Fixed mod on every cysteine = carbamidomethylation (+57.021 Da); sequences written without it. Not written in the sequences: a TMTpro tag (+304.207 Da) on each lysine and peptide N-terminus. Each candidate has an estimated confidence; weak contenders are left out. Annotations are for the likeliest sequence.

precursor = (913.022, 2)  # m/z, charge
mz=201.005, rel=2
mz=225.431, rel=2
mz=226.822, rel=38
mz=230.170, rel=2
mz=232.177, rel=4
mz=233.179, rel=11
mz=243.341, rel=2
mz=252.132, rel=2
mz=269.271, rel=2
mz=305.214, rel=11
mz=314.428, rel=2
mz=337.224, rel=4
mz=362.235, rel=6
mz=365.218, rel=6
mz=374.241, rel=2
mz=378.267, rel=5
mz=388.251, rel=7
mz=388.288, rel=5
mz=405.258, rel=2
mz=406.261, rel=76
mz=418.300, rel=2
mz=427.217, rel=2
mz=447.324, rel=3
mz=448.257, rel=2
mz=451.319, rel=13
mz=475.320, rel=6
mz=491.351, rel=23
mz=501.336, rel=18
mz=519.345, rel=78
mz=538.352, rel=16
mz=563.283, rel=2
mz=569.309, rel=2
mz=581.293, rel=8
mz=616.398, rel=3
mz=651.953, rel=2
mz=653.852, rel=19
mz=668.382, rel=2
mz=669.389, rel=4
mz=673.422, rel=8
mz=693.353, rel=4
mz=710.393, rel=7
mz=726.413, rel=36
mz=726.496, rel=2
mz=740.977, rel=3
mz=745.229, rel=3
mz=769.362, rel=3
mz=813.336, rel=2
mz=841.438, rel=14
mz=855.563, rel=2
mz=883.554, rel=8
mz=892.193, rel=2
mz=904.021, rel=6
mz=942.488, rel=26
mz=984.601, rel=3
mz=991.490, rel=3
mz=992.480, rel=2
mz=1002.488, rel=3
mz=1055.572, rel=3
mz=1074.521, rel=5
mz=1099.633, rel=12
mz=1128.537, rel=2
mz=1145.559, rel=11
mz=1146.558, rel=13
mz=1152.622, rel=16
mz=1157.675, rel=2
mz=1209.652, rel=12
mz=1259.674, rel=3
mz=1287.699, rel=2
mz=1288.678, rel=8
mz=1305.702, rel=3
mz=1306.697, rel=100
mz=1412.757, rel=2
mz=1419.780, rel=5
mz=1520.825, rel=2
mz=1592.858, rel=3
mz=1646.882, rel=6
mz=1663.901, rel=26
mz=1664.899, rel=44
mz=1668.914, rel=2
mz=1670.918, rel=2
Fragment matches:
451.319	y1 +K
538.352	y2 +S
669.389	y3 +M
726.413	y4 +G
841.438	y5 +D
942.488	y6 +T
1055.572	y7 +I
1152.622	y8 +P
1209.652	y9 +G
1306.697	y10 +P
653.852	y10^2
1419.780	y11 +I
710.393	y11^2
406.261	b1 +T
519.345	b2 +I
616.398	b3 +P
673.422	b4 +G
883.554	b6 +PI
984.601	b7 +T
1099.633	b8 +D
1287.699	b10 +GM
1288.678	y10-18
501.336	b2-18
378.267	a1
491.351	a2
855.563	a6
904.021	precursor-18^2
252.132	int PGP
365.218	int IPGP
427.217	int PITD
581.293	int PGPITD
305.214	tag ion
Candidate: TIPGPITDGMSK (confidence 0.99)
PTMs: only the fixed ones
Elemental formula: C68[13C]14H139N15[15N]4O24S
Calculated monoisotopic mass: 1824.0312 Da
Share of listed intensity explained: 68%
Bond coverage: 11 of 11
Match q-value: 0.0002
Protein: YkuD domain-containing protein (Bd1176, Q6MNR2)
Protein positions: 221-232
Precursor neutral mass: 1824.029 Da
Order not fixed by the main ion series: none

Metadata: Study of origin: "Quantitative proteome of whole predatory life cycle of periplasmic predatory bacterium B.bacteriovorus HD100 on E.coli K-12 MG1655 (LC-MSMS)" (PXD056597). In terms of species, the sample is from Bdellovibrio bacteriovorus HD100. Sample conditions: strain: HD100 and K-12 MG1655; material: cell pellet; genotype: wild type; medium: Ca/HEPES buffer. The proteins were cleaved with trypsin. Data were collected on Orbitrap Fusion Lumos.